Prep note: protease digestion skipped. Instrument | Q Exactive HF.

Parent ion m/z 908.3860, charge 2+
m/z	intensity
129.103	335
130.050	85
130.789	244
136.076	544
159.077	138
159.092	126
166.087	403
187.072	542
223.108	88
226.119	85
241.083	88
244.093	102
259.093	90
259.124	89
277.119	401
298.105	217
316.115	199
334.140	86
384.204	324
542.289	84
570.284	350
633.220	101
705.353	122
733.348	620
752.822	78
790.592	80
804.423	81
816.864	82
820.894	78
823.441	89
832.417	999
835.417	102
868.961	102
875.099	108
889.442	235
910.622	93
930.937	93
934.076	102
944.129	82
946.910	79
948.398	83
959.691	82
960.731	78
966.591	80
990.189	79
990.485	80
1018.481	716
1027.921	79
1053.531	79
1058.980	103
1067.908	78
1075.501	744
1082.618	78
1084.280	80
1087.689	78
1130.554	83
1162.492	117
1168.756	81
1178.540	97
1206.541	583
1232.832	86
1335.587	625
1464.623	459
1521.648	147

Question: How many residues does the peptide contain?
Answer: The peptide has 15 residues.

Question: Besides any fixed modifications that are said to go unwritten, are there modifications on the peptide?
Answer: No modifications to list.

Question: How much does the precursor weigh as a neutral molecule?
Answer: The expression (m/z − 1.00728) × 2 evaluates to 1814.757 Da.

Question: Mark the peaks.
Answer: 166.087 -> y_1 +F, 384.204 -> b_3 +FVH, 570.284 -> b_4 +W, 733.348 -> b_5 +Y, 832.417 -> b_6 +V, 889.442 -> b_7 +G, 1018.481 -> b_8 +E, 1075.501 -> b_9 +G, 1206.541 -> b_10 +M, 1335.587 -> b_11 +E, 1464.623 -> b_12 +E, 1521.648 -> b_13 +G, 277.119 -> y_2-H2O, 334.140 -> y_3-H2O, 542.289 -> a_4, 705.353 -> a_5, 804.423 -> a_6, 990.485 -> a_8, 159.077 -> internal GE-CO, 187.072 -> internal GE, 241.083 -> internal EE-H2O, 244.093 -> internal GEG, 259.093 -> internal EE, 298.105 -> internal EEG-H2O, 316.115 -> internal EEG, 136.076 -> immonium Y, 159.092 -> immonium W

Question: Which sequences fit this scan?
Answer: FVHWYVGEGMEEGEF - 99%

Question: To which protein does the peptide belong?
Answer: Tubulin alpha-1A chain (TUBA1A, Q71U36), residues 404 to 418; number of other genes with the same peptide: 6.

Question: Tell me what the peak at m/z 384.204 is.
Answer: The peak at m/z 384.204 belongs to b_3, i.e. the first 3 residues (FVH), charge 1+.

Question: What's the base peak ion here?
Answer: m/z 832.417 is identified as b_6, representing the first 6 residues (FVHWYV), charge 1+.